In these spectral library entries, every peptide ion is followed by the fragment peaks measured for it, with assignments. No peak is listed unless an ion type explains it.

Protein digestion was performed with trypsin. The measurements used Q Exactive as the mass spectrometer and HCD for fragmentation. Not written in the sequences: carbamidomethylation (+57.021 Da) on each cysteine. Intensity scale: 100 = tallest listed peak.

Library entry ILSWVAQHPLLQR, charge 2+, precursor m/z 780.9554
(962.549, 100) "y8"
(626.397, 95) "y5"
(199.180, 75) "a2"
(763.458, 63) "y6"
(110.071, 50) "imm. H"
(227.175, 48) "b2"
(159.091, 44) "imm. W"
(1061.619, 44) "y9"
(891.514, 38) "y7"
(274.118, 30) "int SW"
(175.118, 27) "y1"
(1334.737, 25) "y11"
(314.206, 23) "b3"
(373.186, 21) "int SWV"
(667.872, 20) "y11(2+)"
(482.278, 19) "b4-H2O"
(242.149, 18) "int LQ"
(246.123, 14) "int SW-CO"
(235.119, 10) "int HP"
(416.261, 10) "y3"
(296.197, 10) "b3-H2O"
(624.351, 9) "y10(2+)"
(286.152, 9) "y2-NH3"
(609.371, 9) "y5-NH3"
Posterior probability: 99%

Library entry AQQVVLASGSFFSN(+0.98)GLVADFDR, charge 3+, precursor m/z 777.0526
(120.081, 100) "imm. F"
(175.118, 71) "y1"
(623.277, 38) "y5"
(1094.501, 37) "y10"
(200.103, 24) "b2"
(437.213, 23) "y3"
(892.448, 20) "y8"
(722.343, 18) "y6"
(328.159, 15) "b3"
(1007.477, 15) "y9"
(311.133, 13) "b3-NH3"
(1241.576, 13) "y11"
(427.228, 12) "b4"
(526.296, 12) "b5"
(341.217, 11) "int GLVA"
(290.145, 10) "y2"
(552.240, 10) "y4"
Posterior probability: 99%

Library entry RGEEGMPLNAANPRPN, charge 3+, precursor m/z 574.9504
(660.276, 100) "b6"
(483.268, 37) "y4"
(632.280, 30) "a6"
(597.309, 27) "y5"
(668.346, 27) "y6"
(325.186, 24) "int PLN"
(853.425, 24) "y8"
(529.236, 23) "b5"
(133.061, 20) "y1"
(870.412, 18) "b8"
(183.149, 13) "int PL-CO"
(739.381, 13) "y7"
(528.251, 12) "b10(2+)"
(842.417, 12) "a8"
(466.239, 11) "y4-NH3"
(228.134, 11) "int LN"
(580.281, 11) "y5-NH3"
(200.139, 10) "int LN-CO"
(230.112, 10) "y2"
(984.458, 10) "b9"
(836.399, 9) "y8-NH3"
(379.166, 9) "b7(2+)"
(186.087, 8) "int NA"
(211.145, 8) "int PL"
(254.161, 7) "int PR"
(187.072, 6) "int GE"
(651.322, 6) "y6-NH3"
(158.092, 5) "int NA-CO"
(472.213, 4) "b4"
(396.225, 4) "int PLNA"
(242.137, 4) "y4(2+)"
(755.361, 3) "y14(2+)"
(212.101, 3) "y2-H2O"
(966.505, 3) "y9"
(747.368, 3) "b14(2+)"
(949.492, 3) "y9-NH3"
(257.125, 3) "int NAA"
Posterior probability: 99%

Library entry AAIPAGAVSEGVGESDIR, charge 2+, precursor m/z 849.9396
(288.202, 100) "y2"
(1048.488, 99) "y10"
(297.155, 81) "int PAGA"
(722.356, 66) "y15(2+)"
(1443.705, 63) "y15"
(832.415, 57) "y8"
(1147.558, 46) "y11"
(1275.617, 43) "y13"
(396.223, 42) "int PAGAV"
(676.324, 39) "y6"
(226.118, 33) "int PAG"
(169.097, 26) "int PA"
(141.102, 24) "int PA-CO"
(961.461, 22) "y9"
(1346.645, 16) "y14"
(1218.590, 14) "y12"
(175.119, 14) "y1"
(490.258, 14) "y4"
(256.165, 11) "b3"
(143.081, 9) "b2"
(775.395, 9) "y7"
(115.087, 8) "a2"
(211.144, 8) "int IP"
(483.258, 7) "int PAGAVS"
(713.354, 7) "y15-H2O(2+)"
(778.895, 6) "y16(2+)"
(271.176, 6) "y2-NH3"
(619.304, 5) "y5"
(353.219, 5) "b4"
(1030.471, 4) "y10-H2O"
(552.313, 4) "b7"
(299.171, 4) "int AGAV"
(282.180, 3) "int AIP"
(325.223, 3) "a4"
(373.169, 3) "int VSEG"
(200.102, 3) "int AGA"
(183.149, 3) "int IP-CO"
(403.228, 3) "y3"
Posterior probability: 99%